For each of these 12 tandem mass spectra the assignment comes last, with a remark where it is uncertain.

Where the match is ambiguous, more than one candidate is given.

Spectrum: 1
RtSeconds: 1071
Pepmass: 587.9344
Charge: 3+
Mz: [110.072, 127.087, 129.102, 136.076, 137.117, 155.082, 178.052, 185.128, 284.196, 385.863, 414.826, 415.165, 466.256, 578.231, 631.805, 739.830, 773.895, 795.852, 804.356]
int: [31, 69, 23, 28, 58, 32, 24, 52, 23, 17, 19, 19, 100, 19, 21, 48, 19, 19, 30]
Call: GPESESEDHR(+10.01)ASGEVR(+10.01) (confidence 0.85); else none of these (confidence 0.15)
Elemental formula: C56[13C]12H108N16[15N]8O30
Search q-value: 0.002
From protein: DNA-dependent protein kinase catalytic subunit (PRKDC, P78527)
Neutral mass: 1760.781 Da
Order not fixed by the main ion series: G1-P2, E3-E5, S6-D8, H9-E14
Annotation:
- 466.256: y8++
- 127.087: a2
- 185.128: y1
- 155.082: b2
- 110.072: imm(H)
- 804.356: y14++
- 284.196: y2
- 631.805: y11++
- 795.852: y14-NH3++

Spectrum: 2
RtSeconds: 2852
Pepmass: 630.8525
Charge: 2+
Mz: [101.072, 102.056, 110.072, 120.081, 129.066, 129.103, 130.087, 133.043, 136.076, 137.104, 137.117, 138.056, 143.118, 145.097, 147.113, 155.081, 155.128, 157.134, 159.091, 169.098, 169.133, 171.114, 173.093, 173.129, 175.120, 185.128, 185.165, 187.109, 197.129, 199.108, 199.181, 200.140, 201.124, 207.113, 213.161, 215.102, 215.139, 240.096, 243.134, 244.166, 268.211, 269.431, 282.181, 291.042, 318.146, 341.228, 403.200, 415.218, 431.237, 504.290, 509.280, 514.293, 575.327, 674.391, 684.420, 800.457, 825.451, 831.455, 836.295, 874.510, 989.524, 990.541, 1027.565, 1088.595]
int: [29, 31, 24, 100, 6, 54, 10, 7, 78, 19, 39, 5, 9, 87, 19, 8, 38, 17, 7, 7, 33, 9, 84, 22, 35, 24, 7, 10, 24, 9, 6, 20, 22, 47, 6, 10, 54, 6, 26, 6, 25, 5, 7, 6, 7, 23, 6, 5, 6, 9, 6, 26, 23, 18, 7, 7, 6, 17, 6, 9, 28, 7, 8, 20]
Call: TAVDSLVAYSVK(+8.01) (confidence 0.99)
Elemental formula: C50[13C]6H93N11[15N]2O19
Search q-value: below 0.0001
From protein: Cytoskeleton-associated protein 4 (CKAP4, Q07065)
Neutral mass: 1259.690 Da
Order not fixed by the main ion series: T1-A2, S5-L6, S10-V11
Annotation:
- 145.097: a2
- 173.093: b2
- 136.076: imm(Y)
- 137.117: y1-H2O
- 155.128: y1
- 989.524: y9
- 575.327: y5
- 341.228: y3
- 1088.595: y10
- 674.391: y6
- 874.510: y8
- 504.290: y4
- 155.081: b2-H2O
- 244.166: a3
- 415.218: int VDSL

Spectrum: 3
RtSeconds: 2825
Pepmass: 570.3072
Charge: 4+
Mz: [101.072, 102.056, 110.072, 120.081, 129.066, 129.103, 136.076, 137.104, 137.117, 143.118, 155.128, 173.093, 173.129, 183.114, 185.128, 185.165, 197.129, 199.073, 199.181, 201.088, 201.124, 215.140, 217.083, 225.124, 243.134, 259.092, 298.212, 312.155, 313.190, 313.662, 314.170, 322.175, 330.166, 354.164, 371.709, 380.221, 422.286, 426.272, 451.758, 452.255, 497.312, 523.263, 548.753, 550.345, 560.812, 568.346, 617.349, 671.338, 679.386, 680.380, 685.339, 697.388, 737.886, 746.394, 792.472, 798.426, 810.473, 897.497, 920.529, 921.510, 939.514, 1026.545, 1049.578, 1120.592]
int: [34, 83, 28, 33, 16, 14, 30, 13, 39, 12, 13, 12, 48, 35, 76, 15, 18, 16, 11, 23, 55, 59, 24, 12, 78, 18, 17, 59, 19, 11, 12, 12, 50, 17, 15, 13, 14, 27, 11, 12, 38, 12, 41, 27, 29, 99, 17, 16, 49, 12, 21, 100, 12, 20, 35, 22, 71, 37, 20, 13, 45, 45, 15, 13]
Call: QK(+8.01)HSQAVEELAEQLEQTK(+8.01)R(+10.01) (confidence 0.99)
Elemental formula: C76[13C]18H158N22[15N]8O34
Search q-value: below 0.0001
From protein: Myosin-9 (MYH9, P35579)
Neutral mass: 2277.200 Da
Order not fixed by the main ion series: Q1-V7, T17-K18
Annotation:
- 102.056: imm(E)
- 185.128: y1
- 679.386: y5
- 792.472: y6
- 101.072: a1
- 560.812: y9++
- 110.072: imm(H)
- 550.345: y4
- 920.529: y7
- 746.394: y12++
- 617.349: y10++
- 671.338: b6-NH3
- 1049.578: y8
- 422.286: y3
- 737.886: y12-NH3++
- 452.255: y7-NH3++
- 523.263: b9++
- 314.170: int ELA
- 451.758: y7-H2O++

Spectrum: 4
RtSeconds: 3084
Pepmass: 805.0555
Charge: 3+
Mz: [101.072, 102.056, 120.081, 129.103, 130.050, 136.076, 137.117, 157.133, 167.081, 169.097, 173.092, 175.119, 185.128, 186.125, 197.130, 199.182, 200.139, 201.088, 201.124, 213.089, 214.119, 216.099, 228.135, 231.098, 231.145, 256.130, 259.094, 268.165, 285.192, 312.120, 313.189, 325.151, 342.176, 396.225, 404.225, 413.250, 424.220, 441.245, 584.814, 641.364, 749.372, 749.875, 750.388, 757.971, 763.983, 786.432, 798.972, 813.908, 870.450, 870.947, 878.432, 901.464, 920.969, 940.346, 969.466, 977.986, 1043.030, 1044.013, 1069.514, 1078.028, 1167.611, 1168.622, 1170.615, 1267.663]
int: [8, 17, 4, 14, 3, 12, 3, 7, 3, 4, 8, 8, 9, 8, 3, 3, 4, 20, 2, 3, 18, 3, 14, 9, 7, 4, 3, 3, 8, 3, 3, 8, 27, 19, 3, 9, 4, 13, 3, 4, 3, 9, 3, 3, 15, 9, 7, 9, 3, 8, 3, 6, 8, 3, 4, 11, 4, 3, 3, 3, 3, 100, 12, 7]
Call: EEAENTLQSFR(+10.01)QDVDNASLAR(+10.01) (confidence 0.90)
Elemental formula: C86[13C]12H157N23[15N]8O39
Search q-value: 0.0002
From protein: Vimentin (VIM, P08670)
Neutral mass: 2412.145 Da
Order not fixed by the main ion series: A3-E4, S9-D15, N16-A20
Annotation:
- 102.056: a1
- 977.986: y17++
- 813.908: y14++
- 231.098: a2
- 749.875: y13++
- 185.128: y1
- 101.072: imm(Q)
- 920.969: y16++
- 120.081: imm(F)
- 641.364: y6
- 969.466: y17-NH3++
- 870.450: y15++
- 1078.028: y19++
- 259.094: b2
- 312.120: b3-H2O
- 1069.514: y19-NH3++

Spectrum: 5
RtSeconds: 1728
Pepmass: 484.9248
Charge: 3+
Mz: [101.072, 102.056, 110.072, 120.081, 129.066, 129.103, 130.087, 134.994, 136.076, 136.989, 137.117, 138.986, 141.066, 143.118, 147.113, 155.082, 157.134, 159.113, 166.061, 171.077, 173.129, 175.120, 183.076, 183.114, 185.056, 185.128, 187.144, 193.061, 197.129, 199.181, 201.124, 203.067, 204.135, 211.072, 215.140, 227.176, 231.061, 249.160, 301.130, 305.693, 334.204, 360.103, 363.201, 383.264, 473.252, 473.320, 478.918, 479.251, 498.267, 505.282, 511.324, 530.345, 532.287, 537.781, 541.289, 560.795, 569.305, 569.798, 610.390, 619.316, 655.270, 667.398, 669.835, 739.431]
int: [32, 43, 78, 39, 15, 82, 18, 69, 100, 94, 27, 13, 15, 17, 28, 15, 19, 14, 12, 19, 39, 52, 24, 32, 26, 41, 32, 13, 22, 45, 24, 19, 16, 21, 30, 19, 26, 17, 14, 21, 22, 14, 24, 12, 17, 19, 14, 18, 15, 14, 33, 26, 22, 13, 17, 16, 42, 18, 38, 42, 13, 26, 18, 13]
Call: no confident match
Neutral mass: 1451.753 Da

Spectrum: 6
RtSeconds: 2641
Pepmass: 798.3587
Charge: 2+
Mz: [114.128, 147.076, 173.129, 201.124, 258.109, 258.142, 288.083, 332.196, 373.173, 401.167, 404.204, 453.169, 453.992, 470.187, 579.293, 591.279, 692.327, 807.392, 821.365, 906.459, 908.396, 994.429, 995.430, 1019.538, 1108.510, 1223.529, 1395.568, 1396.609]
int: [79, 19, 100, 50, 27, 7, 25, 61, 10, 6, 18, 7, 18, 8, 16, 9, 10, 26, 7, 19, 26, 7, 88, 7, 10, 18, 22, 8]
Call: SLGDDISSETSGDFR(+10.01) (confidence 0.99)
Elemental formula: C58[13C]6H100N14[15N]4O29
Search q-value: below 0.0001
From protein: Annexin A3 (ANXA3, P12429)
Neutral mass: 1594.703 Da
Order not fixed by the main ion series: S1-L2, S11-D13, F14-R15
Annotation:
- 173.129: a2
- 995.430: y9
- 332.196: y2
- 201.124: b2
- 908.396: y8
- 288.083: int GDD
- 1395.568: y13
- 1223.529: y11
- 1108.510: y10
- 373.173: b4
- 692.327: y6
- 591.279: y5
- 470.187: b5-H2O
- 821.365: y7
- 258.142: b3
- 401.167: int LGDD

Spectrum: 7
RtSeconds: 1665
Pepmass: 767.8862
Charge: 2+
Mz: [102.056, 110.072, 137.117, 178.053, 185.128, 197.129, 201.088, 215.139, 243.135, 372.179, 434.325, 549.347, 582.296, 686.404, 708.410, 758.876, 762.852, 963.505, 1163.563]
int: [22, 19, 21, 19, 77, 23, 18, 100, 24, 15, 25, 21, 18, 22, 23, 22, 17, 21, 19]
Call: ELEAENYHDIK(+8.01)R(+10.01) (confidence 0.99)
Elemental formula: C53[13C]12H101N13[15N]6O23
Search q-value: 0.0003
From protein: Spectrin beta chain, non-erythrocytic 1 (SPTBN1, Q01082)
Neutral mass: 1533.758 Da
Order not fixed by the main ion series: E1-L2, A4-E5, N6-Y7, I10-K11
Annotation:
- 215.139: a2
- 185.128: y1
- 434.325: y3
- 243.135: b2
- 758.876: p-H2O++
- 102.056: a1
- 686.404: y5
- 549.347: y4
- 963.505: y7
- 110.072: imm(H)
- 201.088: int EA
- 582.296: y9++
- 372.179: b3

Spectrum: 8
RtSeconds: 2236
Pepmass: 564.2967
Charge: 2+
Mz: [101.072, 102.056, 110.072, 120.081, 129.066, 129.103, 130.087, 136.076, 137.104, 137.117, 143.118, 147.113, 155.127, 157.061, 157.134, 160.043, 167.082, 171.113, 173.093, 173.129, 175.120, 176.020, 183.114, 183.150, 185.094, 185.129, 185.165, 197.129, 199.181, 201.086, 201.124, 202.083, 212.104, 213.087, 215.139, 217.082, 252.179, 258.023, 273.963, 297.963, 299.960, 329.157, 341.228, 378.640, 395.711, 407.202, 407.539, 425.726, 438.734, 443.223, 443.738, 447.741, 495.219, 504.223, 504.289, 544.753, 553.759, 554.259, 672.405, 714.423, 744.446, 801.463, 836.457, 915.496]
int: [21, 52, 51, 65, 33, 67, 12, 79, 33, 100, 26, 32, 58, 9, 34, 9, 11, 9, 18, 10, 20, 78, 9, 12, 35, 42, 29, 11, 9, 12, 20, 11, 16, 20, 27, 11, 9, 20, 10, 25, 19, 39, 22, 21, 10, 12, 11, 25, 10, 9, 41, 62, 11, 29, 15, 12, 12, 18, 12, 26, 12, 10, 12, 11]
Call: DPNSPLYSVK(+8.01) (confidence 0.85); else none of these (confidence 0.15)
Elemental formula: C44[13C]6H78N10[15N]2O17
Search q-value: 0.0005
Neutral mass: 1126.579 Da
Order not fixed by the main ion series: D1-P2, P5-L6, S8-V9
Annotation:
- 137.117: y1-H2O
- 136.076: imm(Y)
- 155.127: y1
- 185.094: a2
- 714.423: y6
- 341.228: y3
- 213.087: b2
- 504.289: y4
- 915.496: y8
- 801.463: y7

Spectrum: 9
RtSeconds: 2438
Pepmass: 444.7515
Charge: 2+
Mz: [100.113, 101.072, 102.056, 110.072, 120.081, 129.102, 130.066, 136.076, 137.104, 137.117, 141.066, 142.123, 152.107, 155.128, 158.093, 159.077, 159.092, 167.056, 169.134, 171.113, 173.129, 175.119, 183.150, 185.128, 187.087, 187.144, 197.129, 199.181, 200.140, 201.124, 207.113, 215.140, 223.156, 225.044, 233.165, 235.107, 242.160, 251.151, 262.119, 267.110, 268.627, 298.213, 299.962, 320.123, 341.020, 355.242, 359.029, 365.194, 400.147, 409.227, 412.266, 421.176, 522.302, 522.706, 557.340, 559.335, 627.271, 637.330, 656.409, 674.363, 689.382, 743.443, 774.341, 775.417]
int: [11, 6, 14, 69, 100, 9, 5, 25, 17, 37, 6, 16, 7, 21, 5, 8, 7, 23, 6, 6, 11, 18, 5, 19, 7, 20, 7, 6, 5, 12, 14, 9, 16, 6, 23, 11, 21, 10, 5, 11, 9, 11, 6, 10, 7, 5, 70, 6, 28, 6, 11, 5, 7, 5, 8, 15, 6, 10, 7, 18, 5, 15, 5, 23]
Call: LTDFGLSK(+8.01) (confidence 0.98)
Elemental formula: C34[13C]6H65N7[15N]2O13
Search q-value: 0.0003
Neutral mass: 887.488 Da
Order not fixed by the main ion series: none
Annotation:
- 120.081: imm(F)
- 137.117: y1-H2O
- 775.417: y7
- 155.128: y1
- 242.160: y2
- 187.144: a2
- 674.363: y6
- 559.335: y5
- 412.266: y4
- 320.123: int DFG
- 215.140: b2
- 197.129: b2-H2O
- 421.176: int TDFG
- 355.242: y3

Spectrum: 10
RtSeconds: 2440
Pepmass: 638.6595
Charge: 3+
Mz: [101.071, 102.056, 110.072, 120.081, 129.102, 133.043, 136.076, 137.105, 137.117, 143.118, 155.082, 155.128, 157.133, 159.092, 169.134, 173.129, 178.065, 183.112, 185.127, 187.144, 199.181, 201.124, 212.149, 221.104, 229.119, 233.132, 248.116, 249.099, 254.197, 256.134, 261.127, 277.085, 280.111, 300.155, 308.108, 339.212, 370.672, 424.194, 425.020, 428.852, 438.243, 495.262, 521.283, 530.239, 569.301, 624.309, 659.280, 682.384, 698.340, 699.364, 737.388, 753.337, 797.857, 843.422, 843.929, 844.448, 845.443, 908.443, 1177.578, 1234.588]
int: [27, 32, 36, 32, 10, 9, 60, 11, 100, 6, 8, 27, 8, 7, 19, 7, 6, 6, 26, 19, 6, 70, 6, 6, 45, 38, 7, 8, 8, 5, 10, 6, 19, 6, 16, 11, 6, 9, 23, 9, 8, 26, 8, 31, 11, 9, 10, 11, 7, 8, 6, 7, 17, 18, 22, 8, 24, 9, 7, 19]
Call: VESDLK(+8.01)GPEVDIEGPEGK(+8.01) (confidence 0.99)
Elemental formula: C69[13C]12H132N16[15N]4O32
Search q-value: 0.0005
From protein: Neuroblast differentiation-associated protein AHNAK (AHNAK, Q09666)
Neutral mass: 1912.957 Da
Order not fixed by the main ion series: V1-E2, S3-K6, P8-D11, P15-E16
Annotation:
- 137.117: y1-H2O
- 201.124: a2
- 229.119: b2
- 102.056: imm(E)
- 155.128: y1
- 495.262: y5
- 843.929: y16++ isotope
- 1234.588: y12
- 843.422: y16++
- 624.309: y6
- 438.243: y4
- 1177.578: b11
- 737.388: b7
- 212.149: y2
- 300.155: int IEG

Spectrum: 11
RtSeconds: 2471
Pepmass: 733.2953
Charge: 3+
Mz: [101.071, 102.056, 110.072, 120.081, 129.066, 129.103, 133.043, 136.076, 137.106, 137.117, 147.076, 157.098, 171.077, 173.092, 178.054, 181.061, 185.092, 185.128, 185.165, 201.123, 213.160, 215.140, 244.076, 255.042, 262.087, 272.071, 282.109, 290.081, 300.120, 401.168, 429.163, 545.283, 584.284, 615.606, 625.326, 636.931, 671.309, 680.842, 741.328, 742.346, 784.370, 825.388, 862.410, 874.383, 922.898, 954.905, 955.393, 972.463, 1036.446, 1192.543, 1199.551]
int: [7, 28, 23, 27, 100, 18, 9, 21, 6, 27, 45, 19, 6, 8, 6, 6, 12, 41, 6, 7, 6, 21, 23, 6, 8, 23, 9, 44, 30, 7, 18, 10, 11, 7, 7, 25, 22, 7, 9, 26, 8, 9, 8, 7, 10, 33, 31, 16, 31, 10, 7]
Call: EC(+57.02)PSDEC(+57.02)GAGVFM(+15.99)ASHFDR(+10.01) (confidence 0.90)
Elemental formula: C83[13C]6H130N22[15N]4O33S3
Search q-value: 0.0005
From protein: Ubiquitin-ribosomal protein eS31 fusion protein (RPS27A, P62979)
Neutral mass: 2196.864 Da
Order not fixed by the main ion series: E1-C2, P3-A9, G10-V11, F12-M13, H16-D18
Annotation:
- 290.081: b2
- 185.128: y1
- 954.905: y17++
- 1036.446: y8
- 300.120: int PSD
- 102.056: a1
- 120.081: imm(F)
- 742.346: y6
- 636.931: y17+++
- 272.071: b2-H2O
- 110.072: imm(H)
- 671.309: y5
- 429.163: int PSDE
- 972.463: y8-CH4SO
- 584.284: y4
- 922.898: y17-CH4SO++
- 1192.543: y10
- 825.388: y7-CH4SO
- 282.109: int PSD-H2O
- 133.043: imm(C(cam))
- 262.087: a2

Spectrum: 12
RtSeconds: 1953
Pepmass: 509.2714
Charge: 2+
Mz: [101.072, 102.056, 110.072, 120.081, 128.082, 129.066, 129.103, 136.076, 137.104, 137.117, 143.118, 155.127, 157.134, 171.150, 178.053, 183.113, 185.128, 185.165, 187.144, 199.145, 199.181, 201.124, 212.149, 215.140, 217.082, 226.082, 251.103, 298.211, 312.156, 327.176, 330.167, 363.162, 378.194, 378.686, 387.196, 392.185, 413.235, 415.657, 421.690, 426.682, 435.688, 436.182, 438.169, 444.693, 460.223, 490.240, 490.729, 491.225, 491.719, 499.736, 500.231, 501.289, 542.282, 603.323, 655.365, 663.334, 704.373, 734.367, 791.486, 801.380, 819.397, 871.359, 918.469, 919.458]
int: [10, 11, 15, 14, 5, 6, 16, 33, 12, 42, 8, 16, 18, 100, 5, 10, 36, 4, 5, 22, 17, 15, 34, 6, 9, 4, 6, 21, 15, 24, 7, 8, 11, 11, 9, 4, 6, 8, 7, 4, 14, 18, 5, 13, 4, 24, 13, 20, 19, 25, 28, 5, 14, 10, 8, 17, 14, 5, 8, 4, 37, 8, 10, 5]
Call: VVDTLYDGK(+8.01) (confidence 0.99)
Elemental formula: C39[13C]6H72N8[15N]2O16
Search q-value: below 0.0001
From protein: Tight junction protein 2 (TJP2, Q9UDY2)
Neutral mass: 1016.528 Da
Order not fixed by the main ion series: none
Annotation:
- 171.150: a2
- 137.117: y1-H2O
- 819.397: y7
- 212.149: y2
- 136.076: imm(Y)
- 327.176: y3
- 490.240: y4
- 199.145: b2
- 155.127: y1
- 312.156: int DTL-H2O
- 704.373: y6
- 603.323: y5
- 918.469: y8
- 330.167: int DTL
- 392.185: int LYD

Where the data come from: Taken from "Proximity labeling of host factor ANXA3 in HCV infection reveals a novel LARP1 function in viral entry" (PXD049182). The study looks for host proteins near annexin A3 (ANXA3) in hepatitis C virus-infected hepatoma cells, using BioID2 proximity labeling with SILAC quantification. ANXA3-BioID2 or BioID2-only cells, HCV-infected or uninfected, were biotin-labeled. SILAC-labeled Huh7.5 cells, biotin labeling, streptavidin pull-down of mixed light/heavy lysates, SDS-PAGE and in-gel trypsin digestion; nanoAcquity C18 60 min gradient, Q Exactive DDA top15 HCD. Experimental condition: organism: Homo sapiens; hepatitis C virus; strain: Huh7.5; material: cell lysate streptavidin pull-down; extract: biotinylated proteins, streptavidin enrichment, in-gel trypsin digest. Cleavage enzyme: trypsin. Spectra from Q Exactive, fragmentation method HCD.